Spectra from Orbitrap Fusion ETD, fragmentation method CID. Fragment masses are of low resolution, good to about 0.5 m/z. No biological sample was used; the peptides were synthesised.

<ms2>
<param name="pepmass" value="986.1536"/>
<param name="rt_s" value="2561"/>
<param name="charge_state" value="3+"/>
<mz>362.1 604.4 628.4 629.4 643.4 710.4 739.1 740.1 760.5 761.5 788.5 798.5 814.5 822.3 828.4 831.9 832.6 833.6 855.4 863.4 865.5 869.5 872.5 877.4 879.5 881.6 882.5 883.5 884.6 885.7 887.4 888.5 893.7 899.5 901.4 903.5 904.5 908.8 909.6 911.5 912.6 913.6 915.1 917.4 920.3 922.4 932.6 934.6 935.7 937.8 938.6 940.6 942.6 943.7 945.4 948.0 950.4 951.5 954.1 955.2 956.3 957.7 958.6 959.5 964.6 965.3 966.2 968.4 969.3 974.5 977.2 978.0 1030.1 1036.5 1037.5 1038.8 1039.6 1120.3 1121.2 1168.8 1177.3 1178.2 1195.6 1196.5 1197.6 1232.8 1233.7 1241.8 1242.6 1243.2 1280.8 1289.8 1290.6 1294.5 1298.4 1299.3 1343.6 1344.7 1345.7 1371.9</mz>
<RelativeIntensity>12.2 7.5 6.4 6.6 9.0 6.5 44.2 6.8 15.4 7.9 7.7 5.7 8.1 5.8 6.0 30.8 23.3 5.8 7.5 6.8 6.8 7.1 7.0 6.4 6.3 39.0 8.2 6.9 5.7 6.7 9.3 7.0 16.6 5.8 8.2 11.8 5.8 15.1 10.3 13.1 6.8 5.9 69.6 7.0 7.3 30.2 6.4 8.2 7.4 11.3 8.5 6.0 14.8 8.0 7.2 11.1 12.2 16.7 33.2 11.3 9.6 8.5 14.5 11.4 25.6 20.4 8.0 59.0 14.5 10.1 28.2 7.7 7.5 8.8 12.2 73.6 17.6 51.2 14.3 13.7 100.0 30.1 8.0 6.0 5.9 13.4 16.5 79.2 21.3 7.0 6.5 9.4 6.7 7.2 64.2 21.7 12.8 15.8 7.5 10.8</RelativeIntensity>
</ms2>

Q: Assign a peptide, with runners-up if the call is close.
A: DVM[Oxidation]LENYSNLVSVGYC[Carbamidomethyl]AHKPEVIFR
P(correct): 0.99
Also possible: n/a

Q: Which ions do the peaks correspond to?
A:
y20++ 1177.3
y21++ 1241.8
y18++ 1038.8
y23+++ 915.1
y22++ 1298.4
b8 968.4
y19++ 1120.3
y12++ 739.1
y15++ 881.6
y14++ 831.9
b8-NH3 951.5
y6 760.5
b8 iso1 969.3
y21-H2O++ 1232.8
b8-H2O 950.4
b3 362.1
y24+++ 948.0
y23++ 1371.9
b10 1195.6
y6 iso1 761.5
y13++ 788.5
b5 604.4
b11 1294.5
b7-H2O 863.4
b10 iso1 1196.5

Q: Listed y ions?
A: y6, y12, y13, y14, y15, y18, y19, y20, y21, y22, y23 and y24.

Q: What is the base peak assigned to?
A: m/z 1177.3, ion y20++, the last 20 residues (NYSNLVSVGYCAHKPEVIFR), charge 2+.